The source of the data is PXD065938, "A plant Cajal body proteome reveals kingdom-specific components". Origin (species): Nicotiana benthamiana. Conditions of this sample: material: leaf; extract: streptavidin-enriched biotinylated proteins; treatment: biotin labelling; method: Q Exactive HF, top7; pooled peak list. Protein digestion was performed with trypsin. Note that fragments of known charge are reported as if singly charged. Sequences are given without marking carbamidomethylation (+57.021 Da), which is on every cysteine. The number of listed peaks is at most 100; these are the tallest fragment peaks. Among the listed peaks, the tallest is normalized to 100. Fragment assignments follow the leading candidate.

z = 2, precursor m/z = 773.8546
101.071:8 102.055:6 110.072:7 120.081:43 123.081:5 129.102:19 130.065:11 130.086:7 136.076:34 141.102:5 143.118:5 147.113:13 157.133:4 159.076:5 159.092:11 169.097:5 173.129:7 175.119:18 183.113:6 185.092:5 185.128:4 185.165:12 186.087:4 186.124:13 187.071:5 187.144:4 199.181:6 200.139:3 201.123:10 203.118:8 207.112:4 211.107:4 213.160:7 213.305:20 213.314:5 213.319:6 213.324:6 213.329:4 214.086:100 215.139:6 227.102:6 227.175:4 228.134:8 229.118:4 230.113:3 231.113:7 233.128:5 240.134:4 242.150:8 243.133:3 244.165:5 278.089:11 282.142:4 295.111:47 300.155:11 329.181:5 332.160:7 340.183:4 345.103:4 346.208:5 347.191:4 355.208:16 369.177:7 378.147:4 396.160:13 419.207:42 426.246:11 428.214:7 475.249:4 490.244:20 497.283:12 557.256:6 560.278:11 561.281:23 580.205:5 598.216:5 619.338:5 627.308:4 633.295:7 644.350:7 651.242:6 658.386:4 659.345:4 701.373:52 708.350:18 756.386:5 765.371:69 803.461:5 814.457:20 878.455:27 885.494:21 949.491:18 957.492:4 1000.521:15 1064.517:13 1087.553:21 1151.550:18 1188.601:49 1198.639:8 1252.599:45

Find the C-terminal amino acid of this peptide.
Arginine, R.

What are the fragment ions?
175.119: y1, 949.491: y9, 475.249: y9++, 1064.517: y10, 1151.550: y11, 1252.599: y12, 295.111: b2, 396.160: b3, 598.216: b5, 231.113: b2-CH4SO, 332.160: b3-CH4SO, 378.147: b3-H2O, 580.205: b5-H2O, 120.081: Imm-F

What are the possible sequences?
FM(+15.99)TSDSLGFAAPMR
How sure: 90%

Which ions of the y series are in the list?
y1, y9, y10, y11 and y12.